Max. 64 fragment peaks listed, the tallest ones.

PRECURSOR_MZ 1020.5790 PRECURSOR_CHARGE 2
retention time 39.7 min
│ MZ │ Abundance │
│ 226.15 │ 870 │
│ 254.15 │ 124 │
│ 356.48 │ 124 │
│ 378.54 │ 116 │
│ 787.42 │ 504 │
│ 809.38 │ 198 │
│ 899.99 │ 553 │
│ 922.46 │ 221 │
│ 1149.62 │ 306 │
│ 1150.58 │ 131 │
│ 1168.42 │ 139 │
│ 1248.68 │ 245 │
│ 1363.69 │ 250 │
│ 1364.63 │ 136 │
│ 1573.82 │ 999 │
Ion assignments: y6 (809.38), y7 +I (922.46), y9 +QV (1149.62), y10 +V (1248.68), y11 +D (1363.69), y13 +PI (1573.82), y13^2+ (787.42), y15^2+ +PK (899.99), int(KP) (226.15)
Rank 1: LKPKPIDVQVITHHMQR (0.90)
Modifications: none; Formula: C91H154N28O23S; Calculated mass: 2039.1462 Da; Precursor mass error: -1.4 ppm; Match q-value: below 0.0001; Protein's organism: Homo sapiens; Order not fixed by the main ion series: L1-K2, P3-K4, P5-I6, Q9-V10, T12-R17

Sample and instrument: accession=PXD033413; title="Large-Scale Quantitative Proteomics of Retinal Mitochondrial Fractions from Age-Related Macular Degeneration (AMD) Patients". Organism: Homo sapiens. Recorded for this sample: material: retinal pigment epithelium, organelle-enriched fraction; clinical group: early AMD (Minnesota Grading System stage 2). Proteolysis was carried out with trypsin. Spectra were acquired on Orbitrap Fusion Lumos.